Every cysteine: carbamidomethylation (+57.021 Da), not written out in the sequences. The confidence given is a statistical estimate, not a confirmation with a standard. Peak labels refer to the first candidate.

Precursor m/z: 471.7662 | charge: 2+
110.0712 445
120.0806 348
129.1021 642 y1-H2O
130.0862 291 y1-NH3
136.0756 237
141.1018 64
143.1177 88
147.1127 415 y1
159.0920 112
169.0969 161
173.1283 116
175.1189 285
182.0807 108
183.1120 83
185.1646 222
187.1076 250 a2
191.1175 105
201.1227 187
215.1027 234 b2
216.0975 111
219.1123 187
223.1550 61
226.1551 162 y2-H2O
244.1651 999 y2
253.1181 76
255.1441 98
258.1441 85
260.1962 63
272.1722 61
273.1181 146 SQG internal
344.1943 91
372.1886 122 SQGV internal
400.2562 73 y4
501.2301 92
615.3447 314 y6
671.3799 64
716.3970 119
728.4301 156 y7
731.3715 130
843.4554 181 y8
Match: VDISQGVPK (prob. 99%)
Elemental formula: C41H71N11O14
Matched intensity: 51%
Bond coverage: 6 of 8
Organism: Mus musculus
Order taken from the database: S4-Q5, G6-V7

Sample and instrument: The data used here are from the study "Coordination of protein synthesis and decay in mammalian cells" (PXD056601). The sample was obtained from Mus musculus. The study asks how changes in global protein synthesis rates alter protein degradation and dilution rates in mammalian cells. It combines live-cell imaging and modelling with label-free proteomics of mouse fibroblasts (NIH/3T3) and mouse embryonic stem cells (CGR8) treated with cycloheximide or DMSO vehicle. Digested with trypsin. Setup: Orbitrap Exploris 480, HCD.